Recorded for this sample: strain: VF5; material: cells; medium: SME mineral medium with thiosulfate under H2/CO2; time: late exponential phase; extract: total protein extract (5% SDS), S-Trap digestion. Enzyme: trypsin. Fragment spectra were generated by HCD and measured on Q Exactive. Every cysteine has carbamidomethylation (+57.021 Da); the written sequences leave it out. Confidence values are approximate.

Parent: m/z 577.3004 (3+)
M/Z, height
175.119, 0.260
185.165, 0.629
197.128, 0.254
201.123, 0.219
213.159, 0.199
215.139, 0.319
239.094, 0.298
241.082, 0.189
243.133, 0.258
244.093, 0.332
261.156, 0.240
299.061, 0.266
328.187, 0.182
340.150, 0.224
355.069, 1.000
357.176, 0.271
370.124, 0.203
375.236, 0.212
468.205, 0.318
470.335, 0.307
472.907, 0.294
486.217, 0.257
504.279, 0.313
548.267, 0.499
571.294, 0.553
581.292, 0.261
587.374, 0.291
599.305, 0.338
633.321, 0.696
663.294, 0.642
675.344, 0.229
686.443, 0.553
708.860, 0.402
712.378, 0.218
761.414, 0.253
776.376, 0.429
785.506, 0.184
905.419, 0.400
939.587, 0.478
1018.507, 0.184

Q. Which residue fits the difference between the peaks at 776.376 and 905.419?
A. The observed gap, 129.043, agrees with the residue mass of glutamate (E), 129.043.

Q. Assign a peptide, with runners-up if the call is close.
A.
1) EIDQILIELDGTENK (prob. 0.99)

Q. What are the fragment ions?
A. {"y2": 261.16, "y5": 548.27, "y6": 663.29, "y7": 776.38, "y8": 905.42, "y9": 1018.51, "b2": 243.13, "b4": 486.22, "b5": 599.31, "b6": 712.38, "b3-H2O": 340.15, "b4-H2O": 468.21, "b5-H2O": 581.29, "a2": 215.14, "p-H2O^3+": 571.29, "int. IDQ": 357.18}

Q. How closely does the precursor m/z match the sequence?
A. The error is +0.7 ppm, given a calculated m/z of 577.3000.

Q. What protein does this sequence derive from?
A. Enolase (eno, O66778), residues 89 to 103.